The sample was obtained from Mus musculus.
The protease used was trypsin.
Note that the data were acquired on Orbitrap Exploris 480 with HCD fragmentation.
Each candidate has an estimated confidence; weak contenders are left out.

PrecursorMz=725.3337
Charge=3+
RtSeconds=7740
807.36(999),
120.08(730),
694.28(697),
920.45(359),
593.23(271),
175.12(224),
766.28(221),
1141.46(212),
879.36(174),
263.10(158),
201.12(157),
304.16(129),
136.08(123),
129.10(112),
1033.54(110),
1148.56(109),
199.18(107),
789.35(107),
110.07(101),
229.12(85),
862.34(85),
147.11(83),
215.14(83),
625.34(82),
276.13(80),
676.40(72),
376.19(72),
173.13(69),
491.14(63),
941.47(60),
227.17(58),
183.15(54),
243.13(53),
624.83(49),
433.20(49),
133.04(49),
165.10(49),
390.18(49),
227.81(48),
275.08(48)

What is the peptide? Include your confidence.
FQNC[Carbamidomethyl]TDLFDLILTC[Carbamidomethyl]EER, almost certain, 99%

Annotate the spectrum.
- imm F, 120.08
- imm C(cam), 133.04
- y1, 175.12
- internal LI-CO, 199.18
- internal DL-CO, 201.12
- internal LT, 215.14
- internal LI, 227.17
- internal DL, 229.12
- internal FD, 263.10
- internal NC[Carbamidomethyl], 275.08
- b2, 276.13
- y2, 304.16
- b3, 390.18
- y3, 433.20
- y4, 593.23
- y5, 694.28
- b6, 766.28
- y6-H2O, 789.35
- y6, 807.36
- b7-NH3, 862.34
- b7, 879.36
- y7, 920.45
- y8, 1033.54
- b9, 1141.46
- y9, 1148.56

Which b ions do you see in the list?
b2, b3, b6, b7 and b9.

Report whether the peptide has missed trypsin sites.
It has none.